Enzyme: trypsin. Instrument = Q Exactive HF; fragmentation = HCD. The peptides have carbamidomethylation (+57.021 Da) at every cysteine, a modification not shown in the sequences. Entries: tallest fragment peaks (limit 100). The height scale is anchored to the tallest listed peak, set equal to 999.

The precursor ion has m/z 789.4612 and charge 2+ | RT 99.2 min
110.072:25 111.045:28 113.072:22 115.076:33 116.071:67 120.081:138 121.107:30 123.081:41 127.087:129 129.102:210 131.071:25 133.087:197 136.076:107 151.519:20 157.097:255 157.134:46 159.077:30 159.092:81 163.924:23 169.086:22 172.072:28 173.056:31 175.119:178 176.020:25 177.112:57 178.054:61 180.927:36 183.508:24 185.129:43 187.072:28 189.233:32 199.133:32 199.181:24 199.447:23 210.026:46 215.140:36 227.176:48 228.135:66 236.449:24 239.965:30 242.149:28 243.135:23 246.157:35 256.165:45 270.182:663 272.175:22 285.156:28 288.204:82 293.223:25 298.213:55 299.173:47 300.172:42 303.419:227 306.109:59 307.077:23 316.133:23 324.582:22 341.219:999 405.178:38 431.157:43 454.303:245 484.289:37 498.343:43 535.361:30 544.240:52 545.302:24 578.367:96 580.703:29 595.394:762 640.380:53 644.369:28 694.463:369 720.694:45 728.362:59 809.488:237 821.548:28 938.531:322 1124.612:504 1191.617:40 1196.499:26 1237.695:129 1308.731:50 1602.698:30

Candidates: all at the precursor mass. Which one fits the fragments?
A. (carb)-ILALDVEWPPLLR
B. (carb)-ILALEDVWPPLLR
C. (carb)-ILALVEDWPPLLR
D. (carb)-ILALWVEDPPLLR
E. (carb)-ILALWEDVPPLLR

E
Counting the matched b and y ions gives 11 for A, 11 for B, 11 for C, 13 for D and 15 for E.

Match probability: 90%
Ions assigned: 129.102 a1+; 157.097 b1+; 157.134 int LA-CO; 159.092 Imm-W; 175.119 y1+; 185.129 int LA; 199.181 int LL-CO; 227.176 int LL; 270.182 b2+; 272.175 int LW-CO; 288.204 y2+; 298.213 int LAL; 300.172 int LW; 341.219 b3+; 431.157 int WED; 454.303 b4+; 498.343 y4+; 544.240 int LWED; 578.367 y5-NH3+; 595.394 y5+; 640.380 b5+; 694.463 y6+; 809.488 y7+; 938.531 y8+; 1124.612 y9+; 1237.695 y10+; 1308.731 y11+